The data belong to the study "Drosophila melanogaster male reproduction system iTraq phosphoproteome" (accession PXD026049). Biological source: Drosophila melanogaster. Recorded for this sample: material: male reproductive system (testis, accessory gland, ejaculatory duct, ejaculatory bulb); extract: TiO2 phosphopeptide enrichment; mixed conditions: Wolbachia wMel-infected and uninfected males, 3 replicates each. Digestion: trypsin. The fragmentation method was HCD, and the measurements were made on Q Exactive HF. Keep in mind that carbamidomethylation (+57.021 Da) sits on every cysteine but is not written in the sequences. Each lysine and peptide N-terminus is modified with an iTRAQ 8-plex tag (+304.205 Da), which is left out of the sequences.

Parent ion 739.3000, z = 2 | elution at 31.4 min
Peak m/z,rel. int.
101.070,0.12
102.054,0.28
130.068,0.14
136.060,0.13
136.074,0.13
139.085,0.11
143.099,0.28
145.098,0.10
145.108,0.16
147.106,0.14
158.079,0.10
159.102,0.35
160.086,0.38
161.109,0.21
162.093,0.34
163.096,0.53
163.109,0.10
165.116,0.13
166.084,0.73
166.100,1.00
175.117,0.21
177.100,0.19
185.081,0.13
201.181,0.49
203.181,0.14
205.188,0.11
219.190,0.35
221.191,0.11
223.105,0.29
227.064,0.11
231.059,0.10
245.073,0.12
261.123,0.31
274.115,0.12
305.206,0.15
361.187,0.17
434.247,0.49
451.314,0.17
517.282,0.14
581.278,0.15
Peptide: EM[+15.9949]AEDDEDGF, probability 90%
Elemental formula: C53[13C]7H88N13[15N]O27S
Calculated mass: 1476.5869 Da
Matched intensity: 19%
Backbone bonds with an ion: 3 of 9
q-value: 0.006
Source protein: Probable 26S proteasome non-ATPase regulatory subunit 3 (Rpn3, P25161)
Taxon: Drosophila melanogaster
Precursor neutral mass: 1476.585 Da
Order not shown by the fragments: M2-D8
Ions assigned:
| m/z | ion |
|---|---|
| 166.084 | y1 |
| 223.105 | y2 |
| 434.247 | b1 |
| 102.054 | Imm-E |